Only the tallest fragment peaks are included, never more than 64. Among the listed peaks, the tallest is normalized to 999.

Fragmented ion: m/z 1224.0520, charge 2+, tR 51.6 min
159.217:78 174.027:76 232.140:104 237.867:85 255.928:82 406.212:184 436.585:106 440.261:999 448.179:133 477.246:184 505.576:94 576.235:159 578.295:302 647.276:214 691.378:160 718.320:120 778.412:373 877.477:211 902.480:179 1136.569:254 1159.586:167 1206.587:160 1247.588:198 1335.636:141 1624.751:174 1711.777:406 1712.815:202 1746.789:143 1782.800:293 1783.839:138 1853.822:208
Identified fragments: y3 +C(+57.02)KV = 406.212; y4 +A = 477.246; y5 +T = 578.295; y6 +L = 691.378; y7 +S = 778.412; y8 +V = 877.477; y11 +GSD = 1136.569; y13 +AQ = 1335.636; y16 +SDS = 1624.751; y17 +S = 1711.777; y18 +A = 1782.800; y19 +A = 1853.822; y12-NH3 = 1247.588; b5-H2O = 448.179; b6-H2O = 576.235; b7-H2O = 647.276; b8-H2O = 718.320
Likeliest peptide: GGSYTQAASSDSAQGSDVSLTAC(+57.02)KV, probability 99%
Modified residues: carbamidomethylation on C23
Molecular formula: C98H159N29O42S
Precursor error: -1.0 ppm
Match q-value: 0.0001
Protein match: HLA class I histocompatibility antigen, A alpha chain (HLA-A, P04439)
Position in protein: 341-365
Protein's organism: Homo sapiens

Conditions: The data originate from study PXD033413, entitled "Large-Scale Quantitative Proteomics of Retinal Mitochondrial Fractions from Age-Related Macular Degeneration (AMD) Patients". Sample origin: Homo sapiens. Experimental condition: material: retinal pigment epithelium, organelle-enriched fraction; clinical group: early AMD (Minnesota Grading System stage 2). The digesting enzyme was trypsin. Instrument | Orbitrap Fusion Lumos.